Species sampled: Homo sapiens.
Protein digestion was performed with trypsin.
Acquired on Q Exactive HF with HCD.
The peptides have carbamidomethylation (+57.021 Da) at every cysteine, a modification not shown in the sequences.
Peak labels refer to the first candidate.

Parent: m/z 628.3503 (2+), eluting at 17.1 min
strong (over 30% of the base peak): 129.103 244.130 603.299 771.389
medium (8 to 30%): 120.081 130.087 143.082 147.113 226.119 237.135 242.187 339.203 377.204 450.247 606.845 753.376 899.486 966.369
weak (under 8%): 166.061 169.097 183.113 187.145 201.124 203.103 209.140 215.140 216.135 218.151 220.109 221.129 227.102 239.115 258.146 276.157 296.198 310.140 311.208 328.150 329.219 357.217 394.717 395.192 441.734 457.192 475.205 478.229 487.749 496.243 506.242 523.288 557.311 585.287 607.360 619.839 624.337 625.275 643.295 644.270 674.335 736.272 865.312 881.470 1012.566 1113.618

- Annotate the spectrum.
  {"129.103": "y1-H2O", "130.087": "y1-NH3", "143.082": "b1", "147.113": "y1", "169.097": "internal-PA", "187.145": "internal-TI-CO", "215.140": "internal-TI", "216.135": "a2", "226.119": "b2-H2O", "227.102": "internal-PE", "242.187": "internal-IK", "244.130": "b2", "258.146": "y2-H2O", "276.157": "y2", "310.140": "internal-PET-H2O", "328.150": "internal-PET", "329.219": "a3", "339.203": "b3-H2O", "357.217": "b3", "377.204": "y3", "395.192": "internal-PAPE", "441.734": "y8-NH3^2", "450.247": "y8^2", "457.192": "internal-PETE", "496.243": "internal-PAPET", "506.242": "y4", "557.311": "y10^2", "585.287": "y5-H2O", "603.299": "y5", "619.839": "precursor-NH3^2", "674.335": "y6", "753.376": "y7-H2O", "771.389": "y7", "881.470": "y8-H2O", "899.486": "y8", "1012.566": "y9", "1113.618": "y10"}

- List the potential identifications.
  [Carbamyl]-VTIKPAPETEK
Probability: 0.90

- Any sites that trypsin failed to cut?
  Missed sites: 0.

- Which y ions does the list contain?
  y1, y2, y3, y4, y5, y6, y7, y8, y9 and y10.

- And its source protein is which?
  Complement C3 (C3, P01024), residues 1365 to 1375.

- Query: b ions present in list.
  b1, b2 and b3.